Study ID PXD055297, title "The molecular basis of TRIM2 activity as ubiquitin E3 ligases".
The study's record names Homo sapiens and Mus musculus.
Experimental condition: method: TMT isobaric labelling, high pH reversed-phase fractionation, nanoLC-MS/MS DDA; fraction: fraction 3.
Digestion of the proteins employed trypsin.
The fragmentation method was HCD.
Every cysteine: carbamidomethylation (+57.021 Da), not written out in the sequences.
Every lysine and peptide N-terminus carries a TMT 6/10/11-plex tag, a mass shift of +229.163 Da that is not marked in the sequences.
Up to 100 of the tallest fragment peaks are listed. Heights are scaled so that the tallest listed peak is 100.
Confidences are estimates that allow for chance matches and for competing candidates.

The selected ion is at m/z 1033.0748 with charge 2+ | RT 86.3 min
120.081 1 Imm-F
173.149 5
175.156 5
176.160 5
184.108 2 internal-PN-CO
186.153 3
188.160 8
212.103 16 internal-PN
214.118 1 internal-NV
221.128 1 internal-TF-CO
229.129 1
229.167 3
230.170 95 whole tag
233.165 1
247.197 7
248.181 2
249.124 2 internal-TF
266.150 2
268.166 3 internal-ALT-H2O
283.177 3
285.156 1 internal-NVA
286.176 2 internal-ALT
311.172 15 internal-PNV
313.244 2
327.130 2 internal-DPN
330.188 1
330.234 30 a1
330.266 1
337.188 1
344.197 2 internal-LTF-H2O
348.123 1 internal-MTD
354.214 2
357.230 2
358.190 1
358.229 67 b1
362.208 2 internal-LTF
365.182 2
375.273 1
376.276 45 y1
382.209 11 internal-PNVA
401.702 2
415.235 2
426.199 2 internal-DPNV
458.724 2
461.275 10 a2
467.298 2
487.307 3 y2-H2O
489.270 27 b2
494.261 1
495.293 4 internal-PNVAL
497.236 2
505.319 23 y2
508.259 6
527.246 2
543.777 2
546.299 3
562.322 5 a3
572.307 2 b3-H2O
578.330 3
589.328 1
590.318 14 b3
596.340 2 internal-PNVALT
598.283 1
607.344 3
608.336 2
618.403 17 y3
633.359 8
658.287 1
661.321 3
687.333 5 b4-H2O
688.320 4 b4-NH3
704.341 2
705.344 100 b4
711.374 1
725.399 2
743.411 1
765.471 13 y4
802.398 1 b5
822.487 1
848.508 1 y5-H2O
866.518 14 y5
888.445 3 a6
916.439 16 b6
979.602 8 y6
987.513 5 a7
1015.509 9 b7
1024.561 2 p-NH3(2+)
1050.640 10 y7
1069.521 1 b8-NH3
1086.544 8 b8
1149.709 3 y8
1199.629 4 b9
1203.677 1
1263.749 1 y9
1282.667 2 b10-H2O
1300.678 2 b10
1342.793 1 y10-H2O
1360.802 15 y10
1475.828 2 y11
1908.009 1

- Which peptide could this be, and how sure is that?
  - QMTDPNVALTFLEK (confidence 99%)

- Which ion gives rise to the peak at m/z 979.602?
  mz=979.602; ion=y6; description=the last 6 residues (LTFLEK), charge 1+